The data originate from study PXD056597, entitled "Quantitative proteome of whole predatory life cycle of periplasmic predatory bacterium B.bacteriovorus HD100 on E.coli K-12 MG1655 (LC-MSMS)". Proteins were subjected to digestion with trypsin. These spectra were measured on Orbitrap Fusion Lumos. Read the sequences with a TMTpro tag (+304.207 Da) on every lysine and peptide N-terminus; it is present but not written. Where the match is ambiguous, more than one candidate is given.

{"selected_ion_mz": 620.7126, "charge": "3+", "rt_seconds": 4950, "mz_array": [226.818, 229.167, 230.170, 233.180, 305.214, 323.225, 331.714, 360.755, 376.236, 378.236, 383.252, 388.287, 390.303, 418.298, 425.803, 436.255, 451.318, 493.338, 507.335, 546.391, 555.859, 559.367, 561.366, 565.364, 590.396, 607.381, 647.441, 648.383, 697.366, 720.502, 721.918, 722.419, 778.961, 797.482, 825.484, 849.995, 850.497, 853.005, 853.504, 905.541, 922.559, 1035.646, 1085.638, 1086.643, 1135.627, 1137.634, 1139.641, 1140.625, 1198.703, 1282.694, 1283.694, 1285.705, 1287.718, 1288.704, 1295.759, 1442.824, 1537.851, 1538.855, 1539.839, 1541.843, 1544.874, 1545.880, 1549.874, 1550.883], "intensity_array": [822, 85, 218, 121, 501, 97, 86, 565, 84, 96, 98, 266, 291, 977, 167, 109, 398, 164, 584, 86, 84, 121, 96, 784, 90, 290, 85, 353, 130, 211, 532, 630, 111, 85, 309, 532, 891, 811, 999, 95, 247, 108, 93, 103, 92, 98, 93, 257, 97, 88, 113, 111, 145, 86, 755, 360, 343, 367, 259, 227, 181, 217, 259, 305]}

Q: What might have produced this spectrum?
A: IFPYISDLKR
Est. probability: 99%

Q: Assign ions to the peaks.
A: whole tag 305.214, y3 2+ 360.755, a1 390.303, b1 418.298, b2 565.364, y2-NH3 590.396, y8 2+ 648.383, y3 720.502, y9 2+ 721.918, y9 2+ isotope 722.419, a4 797.482, b4 825.484, y5-NH3 905.541, y5 922.559, y6 1035.646, b7 1140.625, y7 1198.703, y8 1295.759, y9 1442.824

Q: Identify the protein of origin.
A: Polyketide cyclase (Bd3674, Q6MH82), residues 42 to 51.

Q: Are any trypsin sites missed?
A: The missed-cleavage count is 1, with no cut after K9.